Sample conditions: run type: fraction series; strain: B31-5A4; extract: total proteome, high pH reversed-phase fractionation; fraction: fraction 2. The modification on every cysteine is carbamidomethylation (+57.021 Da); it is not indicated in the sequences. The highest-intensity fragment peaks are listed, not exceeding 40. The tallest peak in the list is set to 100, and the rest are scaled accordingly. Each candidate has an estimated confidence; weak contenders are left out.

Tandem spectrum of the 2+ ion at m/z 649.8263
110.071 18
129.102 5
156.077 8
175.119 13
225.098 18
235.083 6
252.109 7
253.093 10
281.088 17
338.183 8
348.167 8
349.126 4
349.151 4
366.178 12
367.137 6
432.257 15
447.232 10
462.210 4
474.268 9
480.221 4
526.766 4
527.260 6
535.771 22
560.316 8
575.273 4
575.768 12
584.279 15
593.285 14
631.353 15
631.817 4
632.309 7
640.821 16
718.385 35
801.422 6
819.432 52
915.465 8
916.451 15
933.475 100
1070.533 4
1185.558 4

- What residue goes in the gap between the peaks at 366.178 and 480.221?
  Difference 114.043, in line with asparagine (N) (residue mass 114.043).

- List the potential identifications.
  IN(deam)HNTSAINASR
Estimated confidence: 99%
Runners-up: -

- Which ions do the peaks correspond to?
  110.071 H immonium, 175.119 y1, 225.098 int(N(deam)H-CO), 252.109 int(HN), 253.093 int(N(deam)H), 338.183 a3, 348.167 b3-H2O, 349.151 b3-NH3, 366.178 b3, 367.137 int(N(deam)HN), 447.232 y4, 462.210 b4-H2O, 480.221 b4, 526.766 y10-H2O²⁺, 527.260 y10-NH3²⁺, 535.771 y10²⁺, 560.316 y5, 584.279 y11-H2O²⁺, 593.285 y11²⁺, 631.353 y6, 640.821 p-H2O²⁺, 718.385 y7, 801.422 y8-H2O, 819.432 y8, 915.465 y9-H2O, 916.451 y9-NH3, 933.475 y9, 1070.533 y10, 1185.558 y11

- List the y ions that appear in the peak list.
  y1, y4, y5, y6, y7, y8, y9, y10 and y11.